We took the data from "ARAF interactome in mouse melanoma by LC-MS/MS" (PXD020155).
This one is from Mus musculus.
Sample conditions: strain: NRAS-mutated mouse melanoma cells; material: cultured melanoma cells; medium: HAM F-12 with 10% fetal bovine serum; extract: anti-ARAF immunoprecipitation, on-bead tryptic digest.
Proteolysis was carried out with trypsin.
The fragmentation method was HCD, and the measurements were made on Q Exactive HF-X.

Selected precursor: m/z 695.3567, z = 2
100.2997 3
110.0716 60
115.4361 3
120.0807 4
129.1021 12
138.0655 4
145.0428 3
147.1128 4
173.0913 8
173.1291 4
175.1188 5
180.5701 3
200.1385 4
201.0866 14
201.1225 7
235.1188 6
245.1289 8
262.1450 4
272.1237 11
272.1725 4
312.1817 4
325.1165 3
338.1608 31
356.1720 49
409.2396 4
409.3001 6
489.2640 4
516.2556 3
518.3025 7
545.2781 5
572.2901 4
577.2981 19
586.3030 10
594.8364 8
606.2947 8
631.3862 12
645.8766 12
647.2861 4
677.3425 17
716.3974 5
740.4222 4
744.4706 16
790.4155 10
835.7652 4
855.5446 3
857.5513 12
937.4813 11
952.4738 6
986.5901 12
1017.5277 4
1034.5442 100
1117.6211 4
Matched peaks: y1 +R at 175.1188; y5 at 606.2947; y6 +A at 677.3425; y7 +I at 790.4155; y8 +F at 937.4813; y9 +P at 1034.5442; y10^2 +H at 586.3030; b3 +AFH at 356.1720; y9-NH3 at 1017.5277; b3-H2O at 338.1608; int. HP at 235.1188; int. PF at 245.1289; immonium H at 110.0716; immonium F at 120.0807
Plausible peptides:
#1 AFHPFIAGPYNR (0.99)
Calculated mass: 1388.6990 Da | Error: -0.1 ppm | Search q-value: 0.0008 | From protein: Vigilin (Hdlbp, Q8VDJ3) | Residues the ladder does not order: A1-F2, G8-N11